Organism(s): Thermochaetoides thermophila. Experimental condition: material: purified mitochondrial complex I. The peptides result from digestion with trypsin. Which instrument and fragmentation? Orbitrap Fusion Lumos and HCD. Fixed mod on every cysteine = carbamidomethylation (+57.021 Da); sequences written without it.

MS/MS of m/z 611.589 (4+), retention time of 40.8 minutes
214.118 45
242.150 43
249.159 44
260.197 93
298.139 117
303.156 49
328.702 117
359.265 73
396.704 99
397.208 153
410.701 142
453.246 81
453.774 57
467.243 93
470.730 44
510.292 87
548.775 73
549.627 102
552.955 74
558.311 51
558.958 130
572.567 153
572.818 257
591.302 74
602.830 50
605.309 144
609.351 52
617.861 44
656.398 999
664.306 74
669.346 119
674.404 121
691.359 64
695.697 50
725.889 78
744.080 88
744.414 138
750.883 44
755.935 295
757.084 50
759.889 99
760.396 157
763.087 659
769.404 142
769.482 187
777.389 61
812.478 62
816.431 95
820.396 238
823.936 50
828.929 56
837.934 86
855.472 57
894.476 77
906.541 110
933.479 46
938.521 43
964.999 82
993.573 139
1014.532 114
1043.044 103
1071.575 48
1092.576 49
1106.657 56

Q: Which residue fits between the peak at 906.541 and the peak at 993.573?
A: Subtraction gives 87.032, which matches the residue mass of serine (S) (87.032).

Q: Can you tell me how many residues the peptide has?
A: Peptide length = 22 residues.

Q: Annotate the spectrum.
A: 656.398 y6, 763.087 y20+++, 755.935 y13++, 572.818 y20++++ M+1, 820.396 b8, 769.482 y7, 760.396 b14-H2O++, 572.567 y20++++, 397.208 internal-PAEV, 410.701 b8++, 769.404 b14++, 993.573 y9, 744.414 y19+++ M+1, 558.958 b15+++, 674.404 y12++, 669.346 b12++, 328.702 y6++, 298.139 internal-PAE, 906.541 y8, 1043.044 b19++, 467.243 b9++, 260.197 y2, 744.080 y19+++, 510.292 internal-PAEVL, 837.934 b15++, 725.889 b13++, 894.476 b16++, 359.265 y3, 548.775 b10++, 812.478 y14++, 453.774 y8++, 1106.657 y10, 828.929 b15-H2O++, 609.351 y11-NH3++, 558.311 y19++++, 695.697 b19+++, 1092.576 b20++, 933.479 b9, 214.118 b3, 617.861 y11++, 938.521 y16++, 242.150 internal-LQ

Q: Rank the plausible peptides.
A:
  GVGPEKDHIYLQLSHLPAEVLK, probability 99%